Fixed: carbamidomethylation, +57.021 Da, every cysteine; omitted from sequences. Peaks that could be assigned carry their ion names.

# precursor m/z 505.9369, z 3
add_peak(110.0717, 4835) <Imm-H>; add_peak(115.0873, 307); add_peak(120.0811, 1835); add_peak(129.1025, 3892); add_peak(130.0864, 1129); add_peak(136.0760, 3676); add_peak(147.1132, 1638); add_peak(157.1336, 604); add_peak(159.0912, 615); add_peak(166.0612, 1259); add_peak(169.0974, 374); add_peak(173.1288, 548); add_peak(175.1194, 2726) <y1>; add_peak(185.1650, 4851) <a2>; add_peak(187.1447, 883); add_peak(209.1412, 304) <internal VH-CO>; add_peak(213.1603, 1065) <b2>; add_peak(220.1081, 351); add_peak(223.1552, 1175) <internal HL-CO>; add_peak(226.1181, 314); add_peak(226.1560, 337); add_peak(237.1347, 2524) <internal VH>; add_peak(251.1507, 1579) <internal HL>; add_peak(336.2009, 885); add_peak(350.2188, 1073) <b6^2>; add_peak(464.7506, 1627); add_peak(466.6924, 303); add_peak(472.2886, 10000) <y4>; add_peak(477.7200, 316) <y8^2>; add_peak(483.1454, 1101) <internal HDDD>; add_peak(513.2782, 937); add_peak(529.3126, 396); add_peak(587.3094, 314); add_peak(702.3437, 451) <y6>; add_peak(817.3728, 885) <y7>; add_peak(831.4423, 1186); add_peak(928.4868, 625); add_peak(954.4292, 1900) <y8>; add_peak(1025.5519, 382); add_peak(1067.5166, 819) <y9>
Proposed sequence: LVVHLHDDDPSIR, probability 99%
PTMs: none
Formula: C66H106N20O21
Monoisotopic mass: 1514.7841 Da
Mass error: +3.1 ppm
Share of listed intensity explained: 59%
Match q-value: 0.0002
Precursor neutral mass: 1514.789 Da
Order not shown by the fragments: L1-V2, V3-H4, P10-I12

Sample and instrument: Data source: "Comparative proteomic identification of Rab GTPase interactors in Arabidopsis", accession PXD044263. Biological source: Arabidopsis thaliana. Sample details: strain: Col-0; material: roots; treatment: naphthyl acetic acid; dose: 5 µM; time: 3 days after treatment (17 days growth); medium: 0.3x Murashige and Skoog, 1% sucrose, liquid; extract: anti-GFP co-immunoprecipitation of crosslinked microsomes. Proteolytic enzyme: trypsin. The peptides were measured on Q Exactive.